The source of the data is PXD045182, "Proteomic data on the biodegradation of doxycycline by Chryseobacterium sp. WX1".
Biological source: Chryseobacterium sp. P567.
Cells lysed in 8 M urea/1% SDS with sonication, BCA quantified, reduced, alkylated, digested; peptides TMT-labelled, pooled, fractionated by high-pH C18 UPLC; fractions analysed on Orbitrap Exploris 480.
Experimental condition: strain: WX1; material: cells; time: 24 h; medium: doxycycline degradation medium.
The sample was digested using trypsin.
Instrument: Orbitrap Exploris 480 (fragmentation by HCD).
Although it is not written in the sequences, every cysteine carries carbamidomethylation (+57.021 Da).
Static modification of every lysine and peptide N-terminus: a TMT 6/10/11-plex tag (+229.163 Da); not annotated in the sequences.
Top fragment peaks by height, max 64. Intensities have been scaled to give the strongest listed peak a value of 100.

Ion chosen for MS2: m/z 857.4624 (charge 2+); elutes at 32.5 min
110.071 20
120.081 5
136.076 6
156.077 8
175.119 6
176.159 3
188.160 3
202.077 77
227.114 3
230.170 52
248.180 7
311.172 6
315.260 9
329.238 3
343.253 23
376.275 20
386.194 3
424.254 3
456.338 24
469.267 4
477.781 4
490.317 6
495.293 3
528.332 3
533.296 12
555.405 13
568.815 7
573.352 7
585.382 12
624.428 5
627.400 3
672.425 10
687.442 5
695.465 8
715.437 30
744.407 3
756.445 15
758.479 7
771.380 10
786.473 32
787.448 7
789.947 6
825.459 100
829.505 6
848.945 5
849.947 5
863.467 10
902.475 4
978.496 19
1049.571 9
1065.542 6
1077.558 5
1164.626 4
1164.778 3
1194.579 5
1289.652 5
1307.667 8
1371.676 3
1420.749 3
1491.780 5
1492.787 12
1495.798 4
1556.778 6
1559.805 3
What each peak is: y1 376.275, y2 490.317, y9 1371.676, b1 343.253, b2 456.338, b3 585.382, b5 863.467, b6 978.496, b7 1077.558, y3-CH4SO 573.352, y4-CH4SO 672.425, y5-CH4SO 787.448, y6-CH4SO 902.475, y7-CH4SO 1065.542, y8-CH4SO 1194.579, y9-CH4SO 1307.667, a1 315.260, a7 1049.571, precursor-CH4SO(2+) 825.459, precursor-NH3(2+) 848.945, imm. Y 136.076, cleaved tag 230.170
Best hit: LLEYDDVM(ox)NK
Match probability: 0.99
Other possibilities: none found
Formula: C70[13C]8H126N14[15N]2O24S
Calculated mass: 1712.9061 Da
Mass error: +2.4 ppm
Intensity explained: 48%
Bond coverage: 8 of 9
Observed mass: 1712.910 Da